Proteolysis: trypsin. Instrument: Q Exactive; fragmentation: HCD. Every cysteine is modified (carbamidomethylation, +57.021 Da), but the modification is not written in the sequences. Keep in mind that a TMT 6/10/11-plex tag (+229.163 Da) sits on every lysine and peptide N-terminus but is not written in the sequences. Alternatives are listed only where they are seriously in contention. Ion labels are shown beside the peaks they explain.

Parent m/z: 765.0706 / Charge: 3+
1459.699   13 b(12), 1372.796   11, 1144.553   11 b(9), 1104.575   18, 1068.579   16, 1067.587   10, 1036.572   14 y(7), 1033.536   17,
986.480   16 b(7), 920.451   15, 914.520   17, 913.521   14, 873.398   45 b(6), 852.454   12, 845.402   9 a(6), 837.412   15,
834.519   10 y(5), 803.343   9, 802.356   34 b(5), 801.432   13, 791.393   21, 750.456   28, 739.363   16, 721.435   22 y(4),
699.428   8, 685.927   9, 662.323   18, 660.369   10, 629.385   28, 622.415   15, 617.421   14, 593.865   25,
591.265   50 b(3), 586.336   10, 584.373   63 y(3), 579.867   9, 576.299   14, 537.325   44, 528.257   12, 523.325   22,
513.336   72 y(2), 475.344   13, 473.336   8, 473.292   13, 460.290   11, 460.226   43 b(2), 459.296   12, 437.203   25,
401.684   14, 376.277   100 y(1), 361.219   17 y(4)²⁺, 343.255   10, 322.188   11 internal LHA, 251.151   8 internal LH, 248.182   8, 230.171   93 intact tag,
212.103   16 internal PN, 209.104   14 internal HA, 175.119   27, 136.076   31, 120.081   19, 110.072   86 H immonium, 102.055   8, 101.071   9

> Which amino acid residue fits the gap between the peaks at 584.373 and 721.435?
Peak-to-peak difference 137.062; matches histidine (H), residue mass 137.059.

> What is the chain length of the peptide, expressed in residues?
Peptide length = 17 residues.

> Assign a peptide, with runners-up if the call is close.
DDMPNALSALSDLHAHK, 0.99

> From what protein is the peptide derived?
Hemoglobin subunit alpha (HBA1, P69905), residues 75 to 91.